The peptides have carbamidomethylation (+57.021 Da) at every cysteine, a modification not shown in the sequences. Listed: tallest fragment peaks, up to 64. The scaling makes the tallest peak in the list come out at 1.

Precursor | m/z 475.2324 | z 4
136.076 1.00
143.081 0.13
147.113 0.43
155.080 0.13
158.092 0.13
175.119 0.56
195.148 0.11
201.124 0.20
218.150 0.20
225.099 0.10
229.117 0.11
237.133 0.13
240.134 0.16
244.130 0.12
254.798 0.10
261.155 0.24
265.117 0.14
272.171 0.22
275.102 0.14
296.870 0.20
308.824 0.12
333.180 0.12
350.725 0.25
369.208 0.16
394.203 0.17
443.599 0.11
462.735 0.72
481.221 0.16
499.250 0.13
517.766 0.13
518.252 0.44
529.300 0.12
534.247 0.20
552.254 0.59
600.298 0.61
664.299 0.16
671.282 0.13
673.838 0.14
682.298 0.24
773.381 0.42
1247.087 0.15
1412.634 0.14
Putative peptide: HSQAGAFFQHEETRPR 0.99
Mods: none; Molecular formula: C82H120N28O25; Intensity explained: 50%; Backbone bonds with an ion: 9 of 15; Stretches of unproven order: H1-S2, A4-G5, F8-Q9, E11-R14
Peak assignments: {"y1": 175.119, "y2": 272.171, "y6++": 394.203, "y7++": 462.735, "y7+++": 308.824, "y9++": 600.298, "y10++": 673.838, "y13++": 773.381, "b2": 225.099, "b5": 481.221, "b6": 552.254, "y1-NH3": 158.092, "y8-H2O++": 517.766, "y8-NH3++": 518.252, "b6-H2O": 534.247, "b7-NH3": 682.298}

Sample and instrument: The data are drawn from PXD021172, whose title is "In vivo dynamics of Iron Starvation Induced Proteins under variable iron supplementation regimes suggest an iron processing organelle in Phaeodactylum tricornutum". Organism(s): Phaeodactylum tricornutum. Protease used: trypsin. Run on Q Exactive Plus.